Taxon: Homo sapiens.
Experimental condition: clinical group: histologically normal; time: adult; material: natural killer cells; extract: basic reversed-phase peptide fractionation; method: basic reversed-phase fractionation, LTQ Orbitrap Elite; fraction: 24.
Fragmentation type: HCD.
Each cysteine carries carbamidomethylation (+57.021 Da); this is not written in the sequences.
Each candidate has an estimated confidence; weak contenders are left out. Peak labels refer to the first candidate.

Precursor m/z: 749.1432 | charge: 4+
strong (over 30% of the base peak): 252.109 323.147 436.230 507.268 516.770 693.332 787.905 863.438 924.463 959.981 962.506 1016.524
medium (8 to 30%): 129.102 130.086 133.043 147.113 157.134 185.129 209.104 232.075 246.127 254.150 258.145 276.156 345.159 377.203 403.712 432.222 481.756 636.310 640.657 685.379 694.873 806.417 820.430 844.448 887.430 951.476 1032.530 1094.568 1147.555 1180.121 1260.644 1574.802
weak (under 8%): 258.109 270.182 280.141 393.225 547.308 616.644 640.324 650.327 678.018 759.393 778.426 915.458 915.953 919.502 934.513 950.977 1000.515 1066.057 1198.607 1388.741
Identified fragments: 129.102 = y1-H2O, 130.086 = y1-NH3, 133.043 = Imm-C(cam), 147.113 = y1, 157.134 = int(AL-CO), 185.129 = int(AL), 209.104 = int(HA), 232.075 = int(AC), 252.109 = b2, 258.109 = int(AEG), 258.145 = y2-H2O, 270.182 = int(LGV), 276.156 = y2, 323.147 = b3, 345.159 = int(IAC), 377.203 = y3, 393.225 = int(HALA), 403.712 = b8²⁺, 432.222 = b9²⁺, 436.230 = b4, 481.756 = b10²⁺, 507.268 = b5, 516.770 = y9²⁺, 547.308 = y5, 616.644 = y16³⁺, 636.310 = b6, 640.324 = y17³⁺, 640.657 = y17³⁺+i, 678.018 = y18³⁺, 693.332 = b7, 694.873 = y12²⁺, 759.393 = y13²⁺, 778.426 = a8, 787.905 = y14²⁺, 806.417 = b8, 844.448 = y15²⁺, 863.438 = b9, 915.458 = y16-H2O²⁺, 915.953 = y16-NH3²⁺, 924.463 = y16²⁺, 934.513 = a10, 950.977 = y17-H2O²⁺, 951.476 = y17-NH3²⁺, 959.981 = y17²⁺, 962.506 = b10, 1016.524 = y18²⁺, 1032.530 = y9, 1066.057 = y19²⁺, 1094.568 = y20²⁺, 1147.555 = y10, 1260.644 = y11, 1388.741 = y12, 1574.802 = y14
Plausible peptides:
* [+43.0058]-AHALAEGLGVIACIGEKLDEREAGITEK | almost certain
Precursor mass error: +5.0 ppm; Share of listed intensity explained: 92%; Bond coverage: 22 of 27; From protein: Triosephosphate isomerase (TPI1, P60174); Location: 115-142; Species: Homo sapiens; Neutral mass: 2992.544 Da